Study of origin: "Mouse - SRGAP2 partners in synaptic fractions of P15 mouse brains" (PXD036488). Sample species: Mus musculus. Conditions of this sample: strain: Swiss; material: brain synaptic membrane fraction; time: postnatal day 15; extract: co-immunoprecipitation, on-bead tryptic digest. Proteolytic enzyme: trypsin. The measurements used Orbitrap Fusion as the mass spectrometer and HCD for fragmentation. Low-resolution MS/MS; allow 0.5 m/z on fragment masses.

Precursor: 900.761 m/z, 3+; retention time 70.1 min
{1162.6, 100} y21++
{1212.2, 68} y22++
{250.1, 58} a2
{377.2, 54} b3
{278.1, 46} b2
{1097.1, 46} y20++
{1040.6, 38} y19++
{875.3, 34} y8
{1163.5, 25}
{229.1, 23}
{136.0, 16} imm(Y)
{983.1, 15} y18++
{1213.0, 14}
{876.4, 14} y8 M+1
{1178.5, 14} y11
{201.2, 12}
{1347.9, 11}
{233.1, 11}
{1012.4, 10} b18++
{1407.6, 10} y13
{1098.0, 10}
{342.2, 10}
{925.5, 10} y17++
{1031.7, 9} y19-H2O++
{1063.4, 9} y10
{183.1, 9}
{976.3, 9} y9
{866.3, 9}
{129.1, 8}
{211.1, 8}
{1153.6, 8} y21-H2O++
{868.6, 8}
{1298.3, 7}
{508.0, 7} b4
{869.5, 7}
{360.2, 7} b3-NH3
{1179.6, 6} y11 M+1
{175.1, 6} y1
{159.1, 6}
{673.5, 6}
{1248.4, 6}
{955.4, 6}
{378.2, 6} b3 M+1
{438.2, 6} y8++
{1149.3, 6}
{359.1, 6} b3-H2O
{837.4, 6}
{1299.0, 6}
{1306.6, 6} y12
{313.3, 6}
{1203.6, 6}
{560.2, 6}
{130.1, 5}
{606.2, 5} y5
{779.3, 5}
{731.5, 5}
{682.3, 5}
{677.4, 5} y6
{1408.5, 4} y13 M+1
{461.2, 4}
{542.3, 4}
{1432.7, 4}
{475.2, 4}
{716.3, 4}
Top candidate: NYVMIDDISELTKDSTPTASESQR
Confidence: 99%
Chemical formula: C112H182N30O45S; Share of listed intensity explained: 70%; Protein match: Protein bassoon (Bsn, O88737); Precursor neutral mass: 2699.261 Da; Order not fixed by the main ion series: N1-Y2, I8-L11, P17-T18, S20-Q23